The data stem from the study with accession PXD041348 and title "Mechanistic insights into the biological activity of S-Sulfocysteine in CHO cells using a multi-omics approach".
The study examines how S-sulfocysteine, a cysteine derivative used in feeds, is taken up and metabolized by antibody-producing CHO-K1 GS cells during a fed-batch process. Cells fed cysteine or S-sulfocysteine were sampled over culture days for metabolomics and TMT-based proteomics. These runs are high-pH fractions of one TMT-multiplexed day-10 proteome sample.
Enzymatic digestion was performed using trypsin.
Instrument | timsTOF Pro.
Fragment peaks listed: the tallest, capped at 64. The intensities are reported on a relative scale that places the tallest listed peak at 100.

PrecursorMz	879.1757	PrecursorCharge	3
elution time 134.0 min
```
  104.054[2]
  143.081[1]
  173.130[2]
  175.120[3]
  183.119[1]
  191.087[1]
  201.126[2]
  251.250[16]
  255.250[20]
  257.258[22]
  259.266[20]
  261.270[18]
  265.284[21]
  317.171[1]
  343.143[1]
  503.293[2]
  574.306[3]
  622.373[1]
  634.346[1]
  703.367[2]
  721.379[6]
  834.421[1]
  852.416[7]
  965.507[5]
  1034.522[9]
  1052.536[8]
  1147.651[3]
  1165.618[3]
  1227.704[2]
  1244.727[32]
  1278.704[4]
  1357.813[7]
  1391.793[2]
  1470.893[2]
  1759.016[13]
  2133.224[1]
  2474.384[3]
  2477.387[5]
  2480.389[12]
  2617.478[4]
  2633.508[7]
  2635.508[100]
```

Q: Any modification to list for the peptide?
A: Yes, list a TMTpro tag on the N-terminus and a TMTpro tag on K14.

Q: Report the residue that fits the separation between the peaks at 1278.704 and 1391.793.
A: Observed difference: 113.089. Matching residue: leucine or isoleucine (L/I). Residue mass: 113.084.

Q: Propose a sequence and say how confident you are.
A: (+304.21)-GNGTSMISLIIPPK(+304.21)DQISR
ID confidence: almost certain, 99%

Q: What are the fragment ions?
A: 175.12: y1 +R, 503.29: y4 +QIS, 1244.73: y8, 1357.81: y9 +I, 1470.89: y10 +I, 634.35: b4, 721.38: b5 +S, 852.42: b6 +M, 965.51: b7 +I, 1052.54: b8 +S, 1165.62: b9 +L, 1278.70: b10 +I, 1391.79: b11 +I, 2133.22: b15, 1227.70: y8-NH3, 703.37: b5-H2O, 1034.52: b8-H2O, 2635.51: precursor, 104.05: imm. M